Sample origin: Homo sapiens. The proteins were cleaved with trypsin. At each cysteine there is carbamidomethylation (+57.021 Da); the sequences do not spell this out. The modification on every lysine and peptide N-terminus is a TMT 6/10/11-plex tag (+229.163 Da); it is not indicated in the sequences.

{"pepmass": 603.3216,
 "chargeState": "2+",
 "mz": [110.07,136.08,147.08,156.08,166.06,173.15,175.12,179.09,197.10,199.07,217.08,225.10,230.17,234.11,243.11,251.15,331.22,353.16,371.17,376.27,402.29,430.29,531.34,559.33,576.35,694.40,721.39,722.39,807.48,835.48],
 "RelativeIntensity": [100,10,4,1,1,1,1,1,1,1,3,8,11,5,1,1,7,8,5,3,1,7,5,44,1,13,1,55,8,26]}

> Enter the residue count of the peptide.
A total of 8 residues.

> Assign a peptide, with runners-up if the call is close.
TVEYLHSQ 0.99

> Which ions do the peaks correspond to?
110.07 = H immonium, 136.08 = Y immonium, 147.08 = y1, 197.10 = internal HS-28, 217.08 = y2-17, 225.10 = internal HS, 230.17 = intact tag, 234.11 = y2, 251.15 = internal LH, 331.22 = b1, 353.16 = y3-18, 371.17 = y3, 402.29 = a2, 430.29 = b2, 531.34 = a3, 559.33 = b3, 694.40 = a4, 722.39 = b4, 807.48 = a5, 835.48 = b5

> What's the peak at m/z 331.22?
The peak at m/z 331.22 is the ion b1, which here means the first residue (T), charge 1+.

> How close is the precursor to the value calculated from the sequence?
The computed m/z is 603.3218; the error is therefore -0.4 ppm.

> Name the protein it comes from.
Ribosomal protein S6 kinase alpha-1 (RPS6KA1, Q15418), residues 522 to 529.